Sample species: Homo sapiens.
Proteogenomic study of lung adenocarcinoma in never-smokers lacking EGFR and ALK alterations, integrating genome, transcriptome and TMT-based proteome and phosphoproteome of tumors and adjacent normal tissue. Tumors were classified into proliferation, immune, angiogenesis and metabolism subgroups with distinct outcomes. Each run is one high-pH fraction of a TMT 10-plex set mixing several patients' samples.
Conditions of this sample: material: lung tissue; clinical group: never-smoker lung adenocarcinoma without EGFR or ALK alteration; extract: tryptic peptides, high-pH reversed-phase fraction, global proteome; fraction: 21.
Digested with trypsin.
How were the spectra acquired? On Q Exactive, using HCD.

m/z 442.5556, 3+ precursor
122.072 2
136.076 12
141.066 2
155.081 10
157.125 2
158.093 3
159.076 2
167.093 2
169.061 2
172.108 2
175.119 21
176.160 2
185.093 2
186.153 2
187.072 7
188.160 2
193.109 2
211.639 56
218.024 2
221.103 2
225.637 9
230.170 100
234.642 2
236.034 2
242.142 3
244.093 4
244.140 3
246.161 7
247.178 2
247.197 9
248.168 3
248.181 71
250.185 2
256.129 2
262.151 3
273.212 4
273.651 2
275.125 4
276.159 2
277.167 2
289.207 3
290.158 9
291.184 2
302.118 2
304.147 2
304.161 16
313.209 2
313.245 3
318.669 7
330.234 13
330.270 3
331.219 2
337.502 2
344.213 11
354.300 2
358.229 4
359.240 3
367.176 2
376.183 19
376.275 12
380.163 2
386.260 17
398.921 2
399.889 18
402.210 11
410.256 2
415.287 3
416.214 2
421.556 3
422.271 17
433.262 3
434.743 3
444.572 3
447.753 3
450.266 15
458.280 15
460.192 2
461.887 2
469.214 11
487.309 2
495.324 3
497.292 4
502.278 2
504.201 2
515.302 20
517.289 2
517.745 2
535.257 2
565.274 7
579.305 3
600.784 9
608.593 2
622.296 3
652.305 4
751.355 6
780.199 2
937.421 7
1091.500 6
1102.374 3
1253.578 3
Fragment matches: y1 +R 175.119, y2 +E 304.161, b1 +[+229.1629]-Q 358.229, b3 +M[+15.9949]M[+15.9949] 652.305, y1-NH3 158.093, a1 330.234, tag ion 230.170
Top hit: [+229.1629]-QM[+15.9949]M[+15.9949]VRDER [0.90]
Theoretical neutral mass: 1324.6430 Da | Precursor error: +1.4 ppm | Explained intensity: 22% | Bond coverage: 4 of 7 | Protein: Calumenin (CALU, O43852) | Species: Homo sapiens | Measured neutral mass: 1324.645 Da